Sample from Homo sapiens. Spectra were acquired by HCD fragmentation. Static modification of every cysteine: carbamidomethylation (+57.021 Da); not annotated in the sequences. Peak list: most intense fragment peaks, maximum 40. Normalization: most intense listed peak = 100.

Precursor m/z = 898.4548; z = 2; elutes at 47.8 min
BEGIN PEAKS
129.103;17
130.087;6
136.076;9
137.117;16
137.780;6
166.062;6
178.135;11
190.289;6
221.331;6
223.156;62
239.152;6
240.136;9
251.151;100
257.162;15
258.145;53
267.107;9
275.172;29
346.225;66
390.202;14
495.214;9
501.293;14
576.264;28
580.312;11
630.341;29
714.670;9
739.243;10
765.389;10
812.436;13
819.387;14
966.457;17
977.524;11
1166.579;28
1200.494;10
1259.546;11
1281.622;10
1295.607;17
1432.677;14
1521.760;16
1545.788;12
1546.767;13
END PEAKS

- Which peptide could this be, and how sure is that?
  HLLHESLFGSVADDQK
Chance of being right: 99%
Other contenders: nothing close

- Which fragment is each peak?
  275.172: y2
390.202: y3
576.264: y5
819.387: y8
966.457: y9
1166.579: y11
1295.607: y12
1432.677: y13
251.151: b2
501.293: b4
630.341: b5
977.524: b8
1521.760: b14
129.103: y1-H2O
130.087: y1-NH3
257.162: y2-H2O
258.145: y2-NH3
346.225: b3-H2O
812.436: b7-H2O
223.156: a2

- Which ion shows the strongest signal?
  The signal at m/z 251.151 is annotated b2: the first 2 residues (HL), charge 1+.